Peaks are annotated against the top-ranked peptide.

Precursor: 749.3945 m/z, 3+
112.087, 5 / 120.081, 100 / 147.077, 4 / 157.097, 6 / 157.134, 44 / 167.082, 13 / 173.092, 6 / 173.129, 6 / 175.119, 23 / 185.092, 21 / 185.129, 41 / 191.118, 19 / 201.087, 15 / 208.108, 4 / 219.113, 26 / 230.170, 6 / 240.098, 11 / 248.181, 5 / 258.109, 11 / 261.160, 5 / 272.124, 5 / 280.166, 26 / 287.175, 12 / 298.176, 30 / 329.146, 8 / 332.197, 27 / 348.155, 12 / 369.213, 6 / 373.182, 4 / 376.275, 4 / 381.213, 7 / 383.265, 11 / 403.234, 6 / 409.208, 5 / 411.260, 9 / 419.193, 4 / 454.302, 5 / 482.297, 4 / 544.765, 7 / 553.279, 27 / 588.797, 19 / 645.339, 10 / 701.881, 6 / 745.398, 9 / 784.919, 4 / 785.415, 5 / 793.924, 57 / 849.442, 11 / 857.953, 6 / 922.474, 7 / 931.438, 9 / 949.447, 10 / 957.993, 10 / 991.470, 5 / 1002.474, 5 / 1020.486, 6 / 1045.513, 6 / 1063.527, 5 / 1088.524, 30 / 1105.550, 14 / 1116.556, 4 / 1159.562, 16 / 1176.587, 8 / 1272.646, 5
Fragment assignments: 175.119 is y1+; 1105.550 is y10+; 553.279 is y10++; 1176.587 is y11+; 588.797 is y11++; 645.339 is y12++; 701.881 is y13++; 745.398 is y14++; 793.924 is y15++; 857.953 is y16++; 922.474 is y17++; 957.993 is y18++; 185.129 is b2+; 332.197 is b3+; 403.234 is b4+; 991.470 is y9-NH3+; 1088.524 is y10-NH3+; 544.765 is y10-NH3++; 1159.562 is y11-NH3+; 1272.646 is y12-NH3+; 784.919 is y15-H2O++; 785.415 is y15-NH3++; 849.442 is y16-NH3++; 157.134 is a2+; 157.097 is internal PS-CO; 167.082 is internal PS-H2O; 173.092 is internal AE-CO; 185.092 is internal PS; 191.118 is internal FA-CO; 201.087 is internal AE; 219.113 is internal FA; 240.098 is internal EQ-H2O; 258.109 is internal EQ; 261.160 is internal LF; 280.166 is internal PSL-H2O; 298.176 is internal PSL; 329.146 is internal AEQ; 348.155 is internal FAE; 411.260 is internal PSLI; 482.297 is internal PSLIA; 112.087 is immonium R-NH3; 120.081 is immonium F
Best candidate: ALFAEQPSLIAPGGNAYTNRR [99%]
Modified residues: none
Error: +0.6 ppm
Explained intensity: 84%
Species: Synechococcus elongatus

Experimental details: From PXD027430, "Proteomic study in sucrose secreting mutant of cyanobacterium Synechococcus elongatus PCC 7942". Sample: Synechococcus elongatus PCC 7942 = FACHB-805. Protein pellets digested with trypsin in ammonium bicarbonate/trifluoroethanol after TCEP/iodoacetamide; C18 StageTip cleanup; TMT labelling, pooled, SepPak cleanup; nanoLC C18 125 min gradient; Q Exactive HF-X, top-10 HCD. Conditions of this sample: strain: PCC 7942. Peptides were generated by digestion with trypsin.